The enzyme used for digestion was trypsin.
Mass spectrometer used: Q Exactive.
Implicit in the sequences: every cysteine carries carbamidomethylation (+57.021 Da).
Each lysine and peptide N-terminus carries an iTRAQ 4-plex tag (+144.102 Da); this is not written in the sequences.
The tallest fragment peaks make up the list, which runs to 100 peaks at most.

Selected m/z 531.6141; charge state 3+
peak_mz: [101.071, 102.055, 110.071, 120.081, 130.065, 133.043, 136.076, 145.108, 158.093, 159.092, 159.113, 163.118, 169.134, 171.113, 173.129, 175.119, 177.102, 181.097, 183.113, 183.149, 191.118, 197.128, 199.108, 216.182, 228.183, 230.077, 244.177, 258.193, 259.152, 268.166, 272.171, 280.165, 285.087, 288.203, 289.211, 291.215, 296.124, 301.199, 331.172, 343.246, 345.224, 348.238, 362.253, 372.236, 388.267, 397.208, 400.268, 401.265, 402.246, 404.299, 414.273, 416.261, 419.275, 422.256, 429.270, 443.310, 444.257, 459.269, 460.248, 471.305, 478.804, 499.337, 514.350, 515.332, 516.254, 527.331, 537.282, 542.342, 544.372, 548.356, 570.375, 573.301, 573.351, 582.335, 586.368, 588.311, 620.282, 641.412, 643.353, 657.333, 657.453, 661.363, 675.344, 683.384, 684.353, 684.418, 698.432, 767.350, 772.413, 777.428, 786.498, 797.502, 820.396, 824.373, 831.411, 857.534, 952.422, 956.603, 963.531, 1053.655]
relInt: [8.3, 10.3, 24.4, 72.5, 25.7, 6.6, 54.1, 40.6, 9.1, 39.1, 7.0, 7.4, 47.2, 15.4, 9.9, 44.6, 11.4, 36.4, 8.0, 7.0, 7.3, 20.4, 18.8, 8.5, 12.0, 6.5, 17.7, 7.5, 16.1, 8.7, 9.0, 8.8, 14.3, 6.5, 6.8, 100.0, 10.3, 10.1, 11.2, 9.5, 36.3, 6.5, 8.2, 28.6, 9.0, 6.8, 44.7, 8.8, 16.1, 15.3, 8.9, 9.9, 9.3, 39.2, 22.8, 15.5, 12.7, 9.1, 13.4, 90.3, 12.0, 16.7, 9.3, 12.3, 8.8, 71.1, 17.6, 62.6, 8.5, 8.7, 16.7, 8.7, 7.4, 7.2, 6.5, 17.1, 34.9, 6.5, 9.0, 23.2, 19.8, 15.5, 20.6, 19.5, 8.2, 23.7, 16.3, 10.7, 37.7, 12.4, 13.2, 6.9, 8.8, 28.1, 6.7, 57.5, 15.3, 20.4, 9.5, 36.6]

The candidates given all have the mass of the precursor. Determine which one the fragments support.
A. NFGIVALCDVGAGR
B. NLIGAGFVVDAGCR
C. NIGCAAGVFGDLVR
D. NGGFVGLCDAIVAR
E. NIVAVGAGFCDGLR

NIVAVGAGFCDGLR, candidate E.

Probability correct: 99%
What each peak is:
175.119 y1
288.203 y2
345.224 y3
460.248 y4
620.282 y5
767.350 y6
824.373 y7
952.422 y9
259.152 b1
372.236 b2
471.305 b3
542.342 b4
641.412 b5
698.432 b6
158.093 y1-NH3
443.310 a3
514.350 a4
120.081 imm(F)
133.043 imm(C(cam))
145.108 tag ion